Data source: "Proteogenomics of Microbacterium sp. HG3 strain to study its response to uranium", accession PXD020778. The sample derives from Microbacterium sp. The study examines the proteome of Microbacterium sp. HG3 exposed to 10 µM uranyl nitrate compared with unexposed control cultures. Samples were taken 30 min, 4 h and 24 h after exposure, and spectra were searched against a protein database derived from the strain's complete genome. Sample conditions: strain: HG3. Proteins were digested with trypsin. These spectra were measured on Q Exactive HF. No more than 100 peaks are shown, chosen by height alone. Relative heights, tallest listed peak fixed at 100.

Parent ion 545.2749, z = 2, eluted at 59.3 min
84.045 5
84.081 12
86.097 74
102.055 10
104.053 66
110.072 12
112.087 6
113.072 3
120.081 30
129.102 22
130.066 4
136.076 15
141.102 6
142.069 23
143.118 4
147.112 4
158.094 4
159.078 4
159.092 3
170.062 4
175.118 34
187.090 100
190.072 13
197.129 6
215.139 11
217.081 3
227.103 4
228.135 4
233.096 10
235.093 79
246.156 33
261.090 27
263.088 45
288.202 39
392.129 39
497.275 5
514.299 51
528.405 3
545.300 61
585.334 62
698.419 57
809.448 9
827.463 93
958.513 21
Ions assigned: y1 +R at 175.118; y2 +L at 288.202; y4 +PE at 514.299; y5 +A at 585.334; y6 +I at 698.419; y7 +E at 827.463; b2 +MM at 263.088; b3 +E at 392.129; y1-17 at 158.094; y4-17 at 497.275; y7-18 at 809.448; a2 at 235.093; internal-PE at 227.103; internal-ME-28 at 233.096; internal-ME at 261.090; imm. E-18 at 84.045; imm. L/I at 86.097; imm. E at 102.055; imm. M at 104.053; imm. R-17 at 112.087
ID: MMEIAPELR
Match confidence: high
Modified residues: none
Calculated monoisotopic mass: 1088.5358 Da
Cleavages seen: 6 of 8
Neutral mass: 1088.535 Da
Order not fixed by the main ion series: P6-E7